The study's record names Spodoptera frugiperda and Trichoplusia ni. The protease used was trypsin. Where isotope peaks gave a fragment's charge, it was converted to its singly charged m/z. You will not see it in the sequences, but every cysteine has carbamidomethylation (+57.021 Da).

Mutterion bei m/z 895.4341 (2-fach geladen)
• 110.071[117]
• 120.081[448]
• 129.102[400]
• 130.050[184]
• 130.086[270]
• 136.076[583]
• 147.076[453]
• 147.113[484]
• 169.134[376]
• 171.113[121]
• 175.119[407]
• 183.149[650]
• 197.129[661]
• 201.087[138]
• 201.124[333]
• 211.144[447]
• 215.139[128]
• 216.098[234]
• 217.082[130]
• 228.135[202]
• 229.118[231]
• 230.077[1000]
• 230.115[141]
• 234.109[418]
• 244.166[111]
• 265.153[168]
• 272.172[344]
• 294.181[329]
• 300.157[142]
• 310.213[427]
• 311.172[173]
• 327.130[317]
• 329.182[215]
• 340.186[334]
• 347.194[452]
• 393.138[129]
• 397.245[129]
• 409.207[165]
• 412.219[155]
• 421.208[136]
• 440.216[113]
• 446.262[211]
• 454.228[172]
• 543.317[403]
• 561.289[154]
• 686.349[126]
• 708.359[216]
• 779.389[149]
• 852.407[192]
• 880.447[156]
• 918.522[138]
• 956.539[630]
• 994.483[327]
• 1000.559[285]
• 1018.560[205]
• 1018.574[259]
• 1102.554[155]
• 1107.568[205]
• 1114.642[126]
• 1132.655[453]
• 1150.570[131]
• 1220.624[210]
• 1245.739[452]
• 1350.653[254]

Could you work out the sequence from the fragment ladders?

Taking the precursor at m/z 895.4341 with its charge of 2+, we get a neutral mass of 1788.854 Da.

y series, C-terminal residue first, counted from water plus a proton (19.018):
y1 147.113: +128.095 = K
y3 347.194: +200.081 = perhaps A + E (order unknown)
y4 446.262: +99.068 = V
y5 561.289: +115.027 = D
y6 708.359: +147.070 = F
y7 779.389: +71.030 = A
y8 880.447: +101.058 = T
y9 994.483: +114.036 = N
y10 1107.568: +113.085 = L/I
y12 1350.653: +243.085 = perhaps D + Q, or E + N, or G + W (order unknown)
Interval from the last y ion to the full peptide (MH+): 439.21 = a gap that this step does not resolve

b ions: N-terminus first, starting mass one proton (1.007):
b2 230.077: +229.070 = perhaps D + N (order unknown)
b3 327.130: +97.053 = P
b4 440.216: +113.086 = L/I

Sequence with mass gaps: [229.070 Da]PL[243.085 Da]LNTAFDV[200.081 Da]K. Read L as L or I.

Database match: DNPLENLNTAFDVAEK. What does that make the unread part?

Gap 229.070 -> DN (229.070)
Gap 243.085 -> EN (243.086)
Gap 200.081 -> AE (200.080)
The peptide's calculated mass is 1788.853 Da.

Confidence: very strong, 99%
Ions assigned:
- 230.077: b2
- 147.113: y1
- 347.194: y3
- 120.081: F immonium
- 129.102: y1-H2O
- 340.186: int. PLE
- 994.483: y9
- 327.130: b3
- 130.086: y1-NH3
- 1350.653: y12
- 708.359: y6
- 329.182: y3-H2O
- 446.262: y4
- 1107.568: y10
- 454.228: int. NPLE
- 880.447: y8
- 412.219: a4
- 561.289: y5
- 779.389: y7
- 300.157: int. VAE
- 440.216: b4